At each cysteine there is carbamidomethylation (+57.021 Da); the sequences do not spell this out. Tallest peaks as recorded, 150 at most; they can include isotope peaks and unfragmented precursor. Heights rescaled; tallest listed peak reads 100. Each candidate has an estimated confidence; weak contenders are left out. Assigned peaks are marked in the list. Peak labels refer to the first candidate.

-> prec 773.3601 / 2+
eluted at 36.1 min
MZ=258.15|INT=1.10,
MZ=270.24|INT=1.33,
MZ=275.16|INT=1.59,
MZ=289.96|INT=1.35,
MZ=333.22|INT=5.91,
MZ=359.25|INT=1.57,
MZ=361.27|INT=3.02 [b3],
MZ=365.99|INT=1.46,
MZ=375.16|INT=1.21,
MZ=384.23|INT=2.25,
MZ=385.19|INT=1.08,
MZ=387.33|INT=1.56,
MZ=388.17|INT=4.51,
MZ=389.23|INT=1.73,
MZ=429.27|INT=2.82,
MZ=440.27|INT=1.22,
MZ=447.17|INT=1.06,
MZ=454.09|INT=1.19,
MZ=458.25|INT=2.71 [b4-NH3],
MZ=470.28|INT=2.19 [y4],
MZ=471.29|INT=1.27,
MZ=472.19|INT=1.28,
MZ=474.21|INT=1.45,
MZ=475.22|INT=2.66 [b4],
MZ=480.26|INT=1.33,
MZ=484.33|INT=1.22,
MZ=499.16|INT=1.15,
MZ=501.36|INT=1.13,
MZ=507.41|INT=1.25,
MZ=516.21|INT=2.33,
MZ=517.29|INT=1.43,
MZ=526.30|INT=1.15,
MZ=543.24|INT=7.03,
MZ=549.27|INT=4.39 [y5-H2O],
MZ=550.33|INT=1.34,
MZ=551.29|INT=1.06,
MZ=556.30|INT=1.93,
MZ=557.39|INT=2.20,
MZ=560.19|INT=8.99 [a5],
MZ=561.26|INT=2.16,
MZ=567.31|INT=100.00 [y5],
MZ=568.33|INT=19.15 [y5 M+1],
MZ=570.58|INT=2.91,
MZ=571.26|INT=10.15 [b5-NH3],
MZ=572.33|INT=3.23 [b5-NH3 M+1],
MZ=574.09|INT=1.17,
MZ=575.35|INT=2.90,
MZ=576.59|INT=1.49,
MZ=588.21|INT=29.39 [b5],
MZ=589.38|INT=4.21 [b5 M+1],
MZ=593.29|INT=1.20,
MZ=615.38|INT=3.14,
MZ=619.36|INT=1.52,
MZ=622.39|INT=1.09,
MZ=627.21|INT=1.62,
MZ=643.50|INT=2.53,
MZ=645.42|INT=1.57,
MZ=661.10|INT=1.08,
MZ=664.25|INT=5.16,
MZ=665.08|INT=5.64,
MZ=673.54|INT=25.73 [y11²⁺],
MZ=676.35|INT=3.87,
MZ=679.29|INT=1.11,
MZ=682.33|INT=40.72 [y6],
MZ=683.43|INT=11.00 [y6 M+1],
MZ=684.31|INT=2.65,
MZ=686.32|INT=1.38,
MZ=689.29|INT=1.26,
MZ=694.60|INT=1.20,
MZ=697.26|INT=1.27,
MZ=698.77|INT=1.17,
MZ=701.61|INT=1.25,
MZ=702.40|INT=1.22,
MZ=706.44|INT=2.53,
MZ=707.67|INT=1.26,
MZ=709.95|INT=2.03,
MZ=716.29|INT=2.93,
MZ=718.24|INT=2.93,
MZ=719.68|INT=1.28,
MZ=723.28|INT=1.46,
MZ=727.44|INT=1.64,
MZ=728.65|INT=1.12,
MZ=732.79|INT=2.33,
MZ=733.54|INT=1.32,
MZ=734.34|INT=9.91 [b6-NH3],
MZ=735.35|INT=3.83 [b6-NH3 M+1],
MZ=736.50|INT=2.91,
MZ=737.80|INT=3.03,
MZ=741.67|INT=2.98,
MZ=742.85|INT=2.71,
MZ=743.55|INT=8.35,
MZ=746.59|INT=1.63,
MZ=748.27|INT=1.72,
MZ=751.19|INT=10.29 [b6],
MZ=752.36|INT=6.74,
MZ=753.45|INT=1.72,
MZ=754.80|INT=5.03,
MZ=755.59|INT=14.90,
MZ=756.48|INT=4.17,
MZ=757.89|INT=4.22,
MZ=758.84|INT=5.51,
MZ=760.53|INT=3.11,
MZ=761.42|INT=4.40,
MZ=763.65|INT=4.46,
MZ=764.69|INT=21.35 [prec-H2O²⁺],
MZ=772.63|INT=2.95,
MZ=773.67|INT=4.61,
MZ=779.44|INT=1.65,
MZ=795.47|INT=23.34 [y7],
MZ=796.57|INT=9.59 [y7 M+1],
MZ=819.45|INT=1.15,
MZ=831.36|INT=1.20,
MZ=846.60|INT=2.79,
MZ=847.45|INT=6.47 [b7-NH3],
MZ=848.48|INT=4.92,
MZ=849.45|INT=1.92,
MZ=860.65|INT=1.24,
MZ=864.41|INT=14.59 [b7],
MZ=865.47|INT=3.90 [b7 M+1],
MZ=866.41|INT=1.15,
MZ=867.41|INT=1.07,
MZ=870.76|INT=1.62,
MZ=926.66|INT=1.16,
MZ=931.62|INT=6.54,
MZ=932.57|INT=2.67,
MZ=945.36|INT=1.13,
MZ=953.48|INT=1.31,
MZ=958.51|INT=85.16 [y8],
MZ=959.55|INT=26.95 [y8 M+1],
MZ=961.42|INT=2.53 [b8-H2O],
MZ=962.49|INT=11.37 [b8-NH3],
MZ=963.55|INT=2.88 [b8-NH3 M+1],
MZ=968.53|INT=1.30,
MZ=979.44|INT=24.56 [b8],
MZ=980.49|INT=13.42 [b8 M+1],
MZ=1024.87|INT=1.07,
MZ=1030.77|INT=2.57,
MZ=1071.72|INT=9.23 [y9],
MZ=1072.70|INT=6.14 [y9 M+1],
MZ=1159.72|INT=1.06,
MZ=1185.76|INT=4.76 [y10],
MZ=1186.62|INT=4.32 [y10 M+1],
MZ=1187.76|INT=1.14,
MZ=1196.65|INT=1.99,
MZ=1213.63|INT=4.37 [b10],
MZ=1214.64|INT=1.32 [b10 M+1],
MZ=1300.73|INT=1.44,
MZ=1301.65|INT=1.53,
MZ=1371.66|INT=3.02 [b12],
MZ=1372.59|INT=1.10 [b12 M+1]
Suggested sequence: AECNIYLDPHSAR
Conf.: 0.99
Modifications: only the fixed ones
Elemental formula: C65H100N20O22S
Theoretical neutral mass: 1544.7042 Da
Matched intensity: 69%
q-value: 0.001
Protein: Inosineuridine preferring nucleoside hydrolase family protein (ACA1_101060, L8GG65)
Taxon: Acanthamoeba castellanii
Specificity: one end was not made by the enzyme
Stretches of unproven order: A1-E2, S11-A12

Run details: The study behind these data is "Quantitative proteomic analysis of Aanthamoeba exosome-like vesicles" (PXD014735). Sample species: Acanthamoeba castellanii. The sample: strain: ATCC 30010; material: extracellular vesicles from culture supernatant; medium: PYG medium (proteose peptone yeast extract glucose); extract: exosome-like vesicle protein, trypsin digest, desalted. The enzyme used for digestion was trypsin. Acquisition details: instrument LTQ Orbitrap, fragmentation CID. The fragment scans are low resolution (about ±0.5 m/z).